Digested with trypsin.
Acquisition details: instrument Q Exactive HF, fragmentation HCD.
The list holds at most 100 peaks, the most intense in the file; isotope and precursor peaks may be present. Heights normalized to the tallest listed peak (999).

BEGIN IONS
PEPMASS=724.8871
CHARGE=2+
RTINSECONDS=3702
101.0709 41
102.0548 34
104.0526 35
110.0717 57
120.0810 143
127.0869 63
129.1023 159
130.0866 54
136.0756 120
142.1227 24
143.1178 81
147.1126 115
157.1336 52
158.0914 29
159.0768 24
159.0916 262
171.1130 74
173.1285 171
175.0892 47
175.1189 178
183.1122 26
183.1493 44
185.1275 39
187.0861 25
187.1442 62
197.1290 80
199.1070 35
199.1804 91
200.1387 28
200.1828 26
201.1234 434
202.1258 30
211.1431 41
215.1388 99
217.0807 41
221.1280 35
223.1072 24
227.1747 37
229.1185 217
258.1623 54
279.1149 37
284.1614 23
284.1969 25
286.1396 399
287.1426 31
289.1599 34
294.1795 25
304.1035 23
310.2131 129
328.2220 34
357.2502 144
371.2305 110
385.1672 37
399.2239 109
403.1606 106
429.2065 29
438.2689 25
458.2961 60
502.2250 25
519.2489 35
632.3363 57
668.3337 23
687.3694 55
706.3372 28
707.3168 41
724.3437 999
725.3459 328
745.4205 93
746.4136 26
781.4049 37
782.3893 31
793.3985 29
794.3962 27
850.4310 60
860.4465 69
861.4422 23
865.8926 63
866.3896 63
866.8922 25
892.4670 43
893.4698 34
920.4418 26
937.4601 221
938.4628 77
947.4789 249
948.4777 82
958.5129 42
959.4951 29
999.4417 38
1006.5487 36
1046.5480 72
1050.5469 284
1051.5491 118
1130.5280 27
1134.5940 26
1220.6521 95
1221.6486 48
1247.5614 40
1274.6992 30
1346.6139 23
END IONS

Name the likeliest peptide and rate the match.
DIGIISYNDTPLK (99%)

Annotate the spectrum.
m/z 147.1126: y1
m/z 357.2502: y3
m/z 458.2961: y4
m/z 687.3694: y6
m/z 850.4310: y7
m/z 937.4601: y8
m/z 1050.5469: y9
m/z 1220.6521: y11
m/z 229.1185: b2
m/z 286.1396: b3
m/z 399.2239: b4
m/z 129.1023: y1-H2O
m/z 130.0866: y1-NH3
m/z 920.4418: y8-NH3
m/z 201.1234: a2
m/z 371.2305: a4
m/z 284.1969: internal-IGI
m/z 136.0756: imm Y
m/z 202.1258: a2 M+1
m/z 287.1426: b3 M+1
m/z 938.4628: y8 M+1
m/z 1051.5491: y9 M+1
m/z 1221.6486: y11 M+1

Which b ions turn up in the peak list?
b2, b3 and b4.

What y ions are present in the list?
y1, y3, y4, y6, y7, y8, y9 and y11.

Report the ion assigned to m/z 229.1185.
Identity of m/z 229.1185: b2 - the first 2 residues (DI), charge 1+.